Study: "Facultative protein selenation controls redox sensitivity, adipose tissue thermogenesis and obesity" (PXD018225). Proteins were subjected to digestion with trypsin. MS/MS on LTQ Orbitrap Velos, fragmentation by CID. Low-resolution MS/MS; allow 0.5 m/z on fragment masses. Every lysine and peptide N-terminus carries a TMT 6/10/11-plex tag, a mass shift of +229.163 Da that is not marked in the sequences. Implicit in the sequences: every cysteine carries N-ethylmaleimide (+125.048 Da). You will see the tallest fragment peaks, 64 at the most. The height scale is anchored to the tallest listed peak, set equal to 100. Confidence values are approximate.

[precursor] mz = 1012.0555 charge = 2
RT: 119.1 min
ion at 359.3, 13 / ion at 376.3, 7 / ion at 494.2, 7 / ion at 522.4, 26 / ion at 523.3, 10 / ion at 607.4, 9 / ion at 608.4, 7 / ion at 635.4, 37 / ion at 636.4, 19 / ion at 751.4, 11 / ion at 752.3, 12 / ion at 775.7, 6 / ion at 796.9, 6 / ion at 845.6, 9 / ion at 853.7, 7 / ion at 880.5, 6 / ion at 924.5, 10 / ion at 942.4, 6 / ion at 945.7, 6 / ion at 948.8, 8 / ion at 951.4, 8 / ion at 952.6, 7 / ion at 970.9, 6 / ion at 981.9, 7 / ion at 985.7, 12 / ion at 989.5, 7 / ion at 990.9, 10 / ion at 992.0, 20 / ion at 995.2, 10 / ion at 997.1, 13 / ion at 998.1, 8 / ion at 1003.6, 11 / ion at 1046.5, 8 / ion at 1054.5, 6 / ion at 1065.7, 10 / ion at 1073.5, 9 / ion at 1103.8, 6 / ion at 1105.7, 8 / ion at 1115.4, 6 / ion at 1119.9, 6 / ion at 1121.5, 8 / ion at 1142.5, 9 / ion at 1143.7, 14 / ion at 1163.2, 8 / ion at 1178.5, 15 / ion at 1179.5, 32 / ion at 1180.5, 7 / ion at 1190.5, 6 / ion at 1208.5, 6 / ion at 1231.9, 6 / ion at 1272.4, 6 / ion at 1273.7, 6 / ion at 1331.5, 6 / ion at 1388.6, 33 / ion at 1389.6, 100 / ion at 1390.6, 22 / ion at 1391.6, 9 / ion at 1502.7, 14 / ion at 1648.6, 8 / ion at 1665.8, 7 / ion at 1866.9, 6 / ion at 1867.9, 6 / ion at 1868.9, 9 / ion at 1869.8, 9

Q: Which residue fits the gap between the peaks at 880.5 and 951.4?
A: Here the gap is 70.9, a match for alanine (A) with its residue mass of 71.0.

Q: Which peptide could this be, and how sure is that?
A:
  EYLPIGGLAEFCK	0.99

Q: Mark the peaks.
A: 359.3 -> b1 | 376.3 -> y1 | 494.2 -> a2 | 522.4 -> b2 | 523.3 -> b2 M+1 | 607.4 -> a3 | 635.4 -> b3 | 636.4 -> b3 M+1 | 751.4 -> y3 | 845.6 -> b5 | 880.5 -> y4 | 951.4 -> y5 | 1046.5 -> y6-H2O | 1054.5 -> b8-H2O | 1103.8 -> y7-H2O | 1121.5 -> y7 | 1143.7 -> b9 | 1178.5 -> y8 | 1273.7 -> y9-H2O | 1388.6 -> y10

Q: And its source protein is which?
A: Aspartate aminotransferase, mitochondrial (Got2, P05202), residues 95 to 107.

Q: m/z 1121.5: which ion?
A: mz=1121.5; ion=y7; description=the last 7 residues (GLAEFCK), charge 1+